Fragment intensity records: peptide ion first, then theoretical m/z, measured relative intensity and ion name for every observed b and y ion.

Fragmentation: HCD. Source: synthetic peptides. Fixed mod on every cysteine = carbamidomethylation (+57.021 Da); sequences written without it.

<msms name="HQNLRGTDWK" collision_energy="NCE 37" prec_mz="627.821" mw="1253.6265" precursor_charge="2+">
<moz>147.113 266.125 333.192 380.168 448.219 461.728 493.252 549.267 554.768 559.291 606.288 649.353 762.389 875.473 922.449 989.516 1108.528 1117.575</moz>
<abundance>0.420 0.320 0.540 0.030 0.040 0.640 0.060 0.030 0.110 0.040 0.080 0.030 0.070 0.060 1.000 0.530 0.040 0.470</abundance>
<ann>"y1" "b2" "y2" "b3" "y3" "b8^2" "b4" "y4" "b9^2" "y9^2" "y5" "b5" "y6" "y7" "b8" "y8" "b9" "y9"</ann>
</msms>

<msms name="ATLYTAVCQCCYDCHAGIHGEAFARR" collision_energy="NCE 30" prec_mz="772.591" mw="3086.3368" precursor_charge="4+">
<moz>173.092 175.119 286.176 310.685 403.717 449.239 472.246 494.577 550.287 557.299 592.818 621.324 661.347 693.961 736.648 741.363 789.991 798.876 823.014 823.334 846.693 847.013 880.408 960.423 1040.438 1104.468 1270.016</moz>
<abundance>0.904 0.423 0.289 0.077 0.096 0.231 0.461 0.077 0.077 0.404 0.327 0.058 0.404 0.077 0.058 1.000 0.558 0.308 0.192 0.942 0.192 0.750 0.577 0.481 0.577 0.269 0.096</abundance>
<ann>"b2" "y1" "b3" "y5^2" "y7^2" "b4" "y8^2" "y13^3" "b5" "y10^2" "y11^2" "b6" "y12^2" "y17^3" "y18^3" "y13^2" "y19^3" "y14^2" "y20^3" "b21^3" "y21^3" "b22^3" "y15^2" "y16^2" "y17^2" "y18^2" "b22^2"</ann>
</msms>

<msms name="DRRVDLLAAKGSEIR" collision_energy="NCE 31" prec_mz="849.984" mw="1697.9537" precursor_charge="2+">
<moz>175.119 288.203 527.305 642.332 714.420 762.928 792.471 1057.636</moz>
<abundance>0.071 0.143 0.024 0.071 0.095 0.071 1.000 0.143</abundance>
<ann>"y1" "y2" "b4" "b5" "y13^2" "b14^2" "y14^2" "y10"</ann>
</msms>

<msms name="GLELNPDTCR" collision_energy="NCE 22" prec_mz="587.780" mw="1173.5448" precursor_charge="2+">
<moz>171.113 300.155 324.642 335.150 381.664 413.239 436.197 438.206 502.727 527.282 551.224 648.277 762.320 875.404 1004.447</moz>
<abundance>0.200 0.330 0.030 0.020 0.030 0.130 0.040 0.020 0.080 0.170 0.020 1.000 0.400 0.170 0.060</abundance>
<ann>"b2" "b3" "y5^2" "y2" "y6^2" "b4" "y3" "y7^2" "y8^2" "b5" "y4" "y5" "y6" "y7" "y8"</ann>
</msms>

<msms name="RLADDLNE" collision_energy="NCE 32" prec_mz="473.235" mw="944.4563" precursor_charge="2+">
<moz>148.060 262.103 270.192 341.230 456.257 571.283 684.367 798.410</moz>
<abundance>0.150 0.060 0.030 0.060 0.130 1.000 0.210 0.150</abundance>
<ann>"y1" "y2" "b2" "b3" "b4" "b5" "b6" "b7"</ann>
</msms>

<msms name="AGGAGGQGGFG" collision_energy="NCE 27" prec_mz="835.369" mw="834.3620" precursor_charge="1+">
<moz>129.066 186.087 223.108 257.124 280.129 314.146 337.151 371.167 465.209 499.226 522.231 556.247 579.252 613.269 650.289 707.311 760.337 764.332</moz>
<abundance>0.010 0.130 0.050 0.170 0.030 0.290 0.150 0.360 0.440 1.000 0.380 0.330 0.580 0.410 0.170 0.440 0.790 0.150</abundance>
<ann>"b2" "b3" "y2" "b4" "y3" "b5" "y4" "b6" "y5" "b7" "y6" "b8" "y7" "b9" "y8" "y9" "b10" "y10"</ann>
</msms>

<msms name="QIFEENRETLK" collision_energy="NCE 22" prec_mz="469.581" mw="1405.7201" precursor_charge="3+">
<moz>147.113 242.150 361.245 380.719 445.241 509.762 583.296 630.815 639.838</moz>
<abundance>0.050 0.060 0.010 0.170 0.300 0.520 1.000 0.010 0.060</abundance>
<ann>"y1" "b2" "y3" "y6^2" "y7^2" "y8^2" "y9^2" "b10^2" "y10^2"</ann>
</msms>

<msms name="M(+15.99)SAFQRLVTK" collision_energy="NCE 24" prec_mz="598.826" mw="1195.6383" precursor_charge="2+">
<moz>147.113 235.075 248.160 306.112 347.229 369.174 425.716 446.274 453.180 460.313 475.250 481.793 525.309 525.774 581.239 616.414 737.340 744.473 850.424 891.541 949.492 962.578 1049.610 1050.540</moz>
<abundance>0.360 0.320 1.000 0.170 0.130 0.040 0.210 0.020 0.030 0.050 0.140 0.100 0.050 0.220 0.020 0.120 0.060 0.130 0.160 0.290 0.860 0.170 0.060 0.320</abundance>
<ann>"y1" "b2" "y2" "b3" "y3" "b6^2" "b7^2" "y7^2" "b4" "y4" "b8^2" "y8^2" "y9^2" "b9^2" "b5" "y5" "b6" "y6" "b7" "y7" "b8" "y8" "y9" "b9"</ann>
</msms>

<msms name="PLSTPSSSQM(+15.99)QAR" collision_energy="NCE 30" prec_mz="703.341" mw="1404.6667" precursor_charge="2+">
<moz>175.119 211.144 298.176 399.224 504.232 554.756 910.405 1007.457 1108.505 1195.537</moz>
<abundance>0.050 0.450 0.160 0.090 0.330 0.060 0.070 1.000 0.090 0.550</abundance>
<ann>"y1" "b2" "b3" "b4" "y9^2" "y10^2" "y8" "y9" "y10" "y11"</ann>
</msms>

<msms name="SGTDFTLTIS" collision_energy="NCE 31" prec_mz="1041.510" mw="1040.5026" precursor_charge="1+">
<moz>246.108 361.135 508.204 609.251 722.336 823.383</moz>
<abundance>0.227 1.000 0.640 0.867 0.400 0.347</abundance>
<ann>"b3" "b4" "b5" "b6" "b7" "b8"</ann>
</msms>

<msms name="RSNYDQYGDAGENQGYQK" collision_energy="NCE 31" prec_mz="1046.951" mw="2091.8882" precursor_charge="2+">
<moz>147.113 275.171 438.235 495.256 521.247 623.315 636.274 737.358 764.332 799.827 828.338 923.422 927.396 984.417 994.459 1099.444 1166.507 1170.481 1227.503 1356.545 1457.629 1470.588 1598.647</moz>
<abundance>0.083 0.250 0.167 0.417 0.083 0.167 1.000 0.250 0.250 0.083 0.167 0.167 0.333 0.167 0.583 0.833 0.167 0.250 0.083 0.250 0.083 0.167 0.083</abundance>
<ann>"y1" "y2" "y3" "y4" "b4" "y5" "b5" "y6" "b6" "b14^2" "b15^2" "y8" "b7" "b8" "y9" "b9" "y11" "b10" "b11" "b12" "y13" "b13" "b14"</ann>
</msms>